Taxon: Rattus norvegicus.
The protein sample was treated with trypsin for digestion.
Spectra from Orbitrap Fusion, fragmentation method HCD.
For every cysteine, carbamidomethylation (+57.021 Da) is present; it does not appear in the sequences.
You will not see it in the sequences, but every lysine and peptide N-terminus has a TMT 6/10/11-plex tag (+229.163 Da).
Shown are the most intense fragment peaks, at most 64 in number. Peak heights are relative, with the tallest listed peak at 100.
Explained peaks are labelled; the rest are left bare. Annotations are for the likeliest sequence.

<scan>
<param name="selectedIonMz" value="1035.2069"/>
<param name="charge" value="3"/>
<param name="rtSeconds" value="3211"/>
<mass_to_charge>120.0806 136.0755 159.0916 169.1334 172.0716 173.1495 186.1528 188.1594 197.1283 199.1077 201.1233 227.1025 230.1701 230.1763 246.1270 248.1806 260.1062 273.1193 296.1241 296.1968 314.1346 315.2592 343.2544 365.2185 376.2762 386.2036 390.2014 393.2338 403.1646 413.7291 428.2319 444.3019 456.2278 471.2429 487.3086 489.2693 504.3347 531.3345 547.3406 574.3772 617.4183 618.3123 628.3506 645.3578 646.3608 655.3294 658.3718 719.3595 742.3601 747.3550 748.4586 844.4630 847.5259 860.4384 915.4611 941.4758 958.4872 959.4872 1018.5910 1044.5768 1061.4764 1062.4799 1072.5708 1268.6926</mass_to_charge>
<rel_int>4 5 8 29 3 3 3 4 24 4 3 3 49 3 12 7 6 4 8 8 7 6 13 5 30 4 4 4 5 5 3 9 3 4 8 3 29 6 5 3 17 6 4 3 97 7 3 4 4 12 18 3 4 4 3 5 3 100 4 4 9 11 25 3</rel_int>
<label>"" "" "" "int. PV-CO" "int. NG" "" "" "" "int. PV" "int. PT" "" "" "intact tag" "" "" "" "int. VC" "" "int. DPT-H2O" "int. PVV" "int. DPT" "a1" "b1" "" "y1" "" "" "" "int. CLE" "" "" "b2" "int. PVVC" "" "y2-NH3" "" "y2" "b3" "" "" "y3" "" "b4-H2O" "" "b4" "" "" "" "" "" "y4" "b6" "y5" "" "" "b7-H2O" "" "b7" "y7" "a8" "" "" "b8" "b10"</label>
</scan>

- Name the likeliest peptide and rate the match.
  LTSDPTDIPVVCLESDNGNVMIQK - 0.99

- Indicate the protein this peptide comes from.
  Ragulator complex protein LAMTOR5 (Lamtor5, D3ZF11), residues 120 to 143 (shared; other genes: 1).